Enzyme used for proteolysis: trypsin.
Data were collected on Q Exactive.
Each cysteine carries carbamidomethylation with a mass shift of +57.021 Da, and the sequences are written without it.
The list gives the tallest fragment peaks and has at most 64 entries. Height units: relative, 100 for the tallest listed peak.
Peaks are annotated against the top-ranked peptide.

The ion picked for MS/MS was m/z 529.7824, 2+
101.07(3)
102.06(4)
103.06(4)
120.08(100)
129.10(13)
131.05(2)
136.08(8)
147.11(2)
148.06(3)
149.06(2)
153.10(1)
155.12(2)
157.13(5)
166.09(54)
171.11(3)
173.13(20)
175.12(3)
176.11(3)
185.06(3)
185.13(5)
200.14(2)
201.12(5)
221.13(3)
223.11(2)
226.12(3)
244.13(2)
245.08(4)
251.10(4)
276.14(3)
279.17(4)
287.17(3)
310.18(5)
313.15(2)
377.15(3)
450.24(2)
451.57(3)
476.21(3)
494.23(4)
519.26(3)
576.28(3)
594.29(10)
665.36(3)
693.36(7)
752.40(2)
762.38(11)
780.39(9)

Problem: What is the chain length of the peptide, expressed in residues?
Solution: 10 residues long.

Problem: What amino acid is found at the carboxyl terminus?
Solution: Phenylalanine (F)

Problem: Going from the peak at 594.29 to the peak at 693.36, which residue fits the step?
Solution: Observed difference: 99.07. Matching residue: valine (V). Residue mass: 99.07.

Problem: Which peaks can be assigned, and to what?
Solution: 166.09 = y1 +F | 279.17 = y2 +L | 200.14 = b2 +KA | 287.17 = b3 +S | 450.24 = b4 +Y | 594.29 = b6 +SG | 693.36 = b7 +V | 780.39 = b8 +S | 519.26 = b5-H2O | 576.28 = b6-H2O | 762.38 = b8-H2O | 665.36 = a7 | 752.40 = a8 | 173.13 = int SL-CO | 201.12 = int SL | 223.11 = int SY-CO | 226.12 = int SGV-H2O | 244.13 = int SGV | 251.10 = int SY | 120.08 = immonium F | 136.08 = immonium Y

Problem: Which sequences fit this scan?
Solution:
1) KASYSGVSLF, probability 99%

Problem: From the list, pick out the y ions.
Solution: y1 and y2.

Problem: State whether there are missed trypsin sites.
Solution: Missed sites: 1, after K1.